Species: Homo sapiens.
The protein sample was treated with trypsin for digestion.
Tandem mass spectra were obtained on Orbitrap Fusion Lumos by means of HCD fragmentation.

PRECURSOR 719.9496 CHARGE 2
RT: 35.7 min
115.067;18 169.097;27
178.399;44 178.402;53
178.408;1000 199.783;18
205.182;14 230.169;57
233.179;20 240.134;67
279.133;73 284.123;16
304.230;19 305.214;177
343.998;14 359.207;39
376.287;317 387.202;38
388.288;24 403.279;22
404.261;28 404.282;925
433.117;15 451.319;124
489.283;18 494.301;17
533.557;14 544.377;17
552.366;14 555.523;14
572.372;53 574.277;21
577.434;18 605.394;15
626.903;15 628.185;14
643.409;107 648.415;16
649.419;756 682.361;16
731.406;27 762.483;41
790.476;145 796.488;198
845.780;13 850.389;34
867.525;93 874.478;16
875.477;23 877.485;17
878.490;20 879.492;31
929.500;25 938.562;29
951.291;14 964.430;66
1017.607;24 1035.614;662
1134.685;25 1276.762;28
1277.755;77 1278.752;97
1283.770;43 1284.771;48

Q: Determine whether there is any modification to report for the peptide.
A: Yes, it is modified: a TMTpro tag on the N-terminus and a TMTpro tag on K8.

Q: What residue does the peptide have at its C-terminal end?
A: Lysine (K)

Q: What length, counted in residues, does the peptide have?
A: A total of 8 residues.

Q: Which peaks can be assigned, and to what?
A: 169.097 = int PA, 240.134 = int PAA, 305.214 = cleaved tag, 376.287 = a1, 387.202 = int PAAF, 404.282 = b1, 451.319 = y1, 544.377 = a3, 552.366 = y2, 572.372 = b3, 643.409 = b4, 649.419 = y3, 762.483 = a5, 790.476 = b5, 796.488 = y4, 867.525 = y5, 938.562 = y6, 1017.607 = y7-H2O, 1035.614 = y7

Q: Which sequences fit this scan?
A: (tmtpro)-VPAAFPTK(tmtpro)
Assignment confidence: 99%

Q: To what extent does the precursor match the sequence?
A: The theoretical value, m/z 719.9493, yields a relative error of +0.4 ppm.

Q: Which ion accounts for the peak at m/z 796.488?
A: m/z 796.488 is y4: the last 4 residues (FPTK), charge 1+.

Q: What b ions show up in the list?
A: b1, b3, b4 and b5.